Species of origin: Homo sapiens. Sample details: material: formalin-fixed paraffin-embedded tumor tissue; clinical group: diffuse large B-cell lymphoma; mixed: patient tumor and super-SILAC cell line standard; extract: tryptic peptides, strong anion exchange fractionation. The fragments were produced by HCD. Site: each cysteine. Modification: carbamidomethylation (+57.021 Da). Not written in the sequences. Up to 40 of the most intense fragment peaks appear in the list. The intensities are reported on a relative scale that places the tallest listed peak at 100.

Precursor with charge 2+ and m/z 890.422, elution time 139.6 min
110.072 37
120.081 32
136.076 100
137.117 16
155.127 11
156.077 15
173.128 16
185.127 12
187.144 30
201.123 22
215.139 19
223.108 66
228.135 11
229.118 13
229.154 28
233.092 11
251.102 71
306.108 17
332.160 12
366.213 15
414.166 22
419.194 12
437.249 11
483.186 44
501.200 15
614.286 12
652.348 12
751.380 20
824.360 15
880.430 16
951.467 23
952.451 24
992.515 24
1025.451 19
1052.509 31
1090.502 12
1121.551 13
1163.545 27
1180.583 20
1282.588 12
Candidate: SYYSVQTAEWQAHPL 99%
Share of listed intensity explained: 58% | Bond coverage: 10 of 14 | Species: Homo sapiens | Precursor neutral mass: 1778.829 Da
Fragment matches: 229.154 y2 | 366.213 y3 | 437.249 y4 | 880.430 y7 | 951.467 y8 | 1052.509 y9 | 1180.583 y10 | 251.102 b2 | 414.166 b3 | 501.200 b4 | 1163.545 y10-NH3 | 233.092 b2-H2O | 483.186 b4-H2O | 223.108 a2 | 228.135 internal VQ | 110.072 immonium H | 136.076 immonium Y